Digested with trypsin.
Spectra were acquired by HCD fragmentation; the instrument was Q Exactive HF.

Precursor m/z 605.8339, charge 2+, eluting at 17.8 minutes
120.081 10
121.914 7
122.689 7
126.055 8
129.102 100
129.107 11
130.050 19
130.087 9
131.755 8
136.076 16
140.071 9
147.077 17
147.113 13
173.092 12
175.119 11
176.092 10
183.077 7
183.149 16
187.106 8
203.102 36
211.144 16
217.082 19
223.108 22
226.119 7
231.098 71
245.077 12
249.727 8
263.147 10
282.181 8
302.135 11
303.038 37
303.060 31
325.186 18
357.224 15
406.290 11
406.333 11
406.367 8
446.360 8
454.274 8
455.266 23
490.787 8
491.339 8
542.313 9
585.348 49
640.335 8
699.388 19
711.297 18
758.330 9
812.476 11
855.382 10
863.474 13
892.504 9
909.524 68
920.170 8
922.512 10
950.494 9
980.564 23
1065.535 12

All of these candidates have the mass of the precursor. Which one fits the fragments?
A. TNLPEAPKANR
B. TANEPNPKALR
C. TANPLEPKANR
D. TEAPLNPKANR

Chosen: D (TEAPLNPKANR).

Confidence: 0.99
Peak assignments:
* 231.10 = b2
* 909.52 = y8
* 585.35 = y5
* 203.10 = a2
* 455.27 = y8++
* 980.56 = y9
* 699.39 = y6
* 325.19 = internal-PLN
* 302.14 = b3
* 175.12 = y1
* 812.48 = y7
* 892.50 = y8-NH3
* 490.79 = y9++
* 282.18 = internal-APL